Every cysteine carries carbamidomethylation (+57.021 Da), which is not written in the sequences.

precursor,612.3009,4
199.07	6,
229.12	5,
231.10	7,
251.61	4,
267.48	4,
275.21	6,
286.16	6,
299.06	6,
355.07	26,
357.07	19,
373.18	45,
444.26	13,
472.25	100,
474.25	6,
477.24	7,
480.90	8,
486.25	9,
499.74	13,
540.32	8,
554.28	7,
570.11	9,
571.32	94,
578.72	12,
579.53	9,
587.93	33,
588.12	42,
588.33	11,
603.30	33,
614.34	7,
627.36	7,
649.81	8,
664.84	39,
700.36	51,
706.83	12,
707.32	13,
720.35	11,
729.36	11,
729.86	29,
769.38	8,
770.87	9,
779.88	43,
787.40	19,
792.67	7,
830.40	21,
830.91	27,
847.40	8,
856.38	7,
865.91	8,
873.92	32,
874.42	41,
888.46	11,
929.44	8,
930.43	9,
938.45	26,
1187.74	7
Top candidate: RSEVVESTTESQDKENSHQKK (almost certain, 99%)
PTMs: none; Chemical formula: C98H164N32O41; Theoretical neutral mass: 2445.1732 Da; Source protein: Telomere-associated protein RIF1 (RIF1, Q5UIP0); Position in protein: 1421-1441; Species: Homo sapiens; Precursor neutral mass: 2445.174 Da; Order not shown by the fragments: R1-E3, S11-N16, H18-Q19
Fragment assignments:
y2: 275.21
y4: 540.32
y5: 627.36
y11++: 664.84
y12++: 729.36
y13++: 779.88
y14++: 830.40
y15++: 873.92
y16++: 938.45
b3: 373.18
b4: 472.25
b5: 571.32
b5++: 286.16
b6: 700.36
b7: 787.40
b8: 888.46
y12-H2O++: 720.35
y13-H2O++: 770.87
y16-H2O++: 929.44
b7-H2O: 769.38
b9-H2O++: 486.25
a4: 444.26
int EV: 229.12
int TE: 231.10
y14++ isotope: 830.91

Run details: The biological source of the sample is Homo sapiens. Recorded for this sample: treatment: SP1 motif DNA; method: label-free; reduction/alkylation: DTT and iodoacetamide. Digestion protease: trypsin. Fragmentation was done with HCD.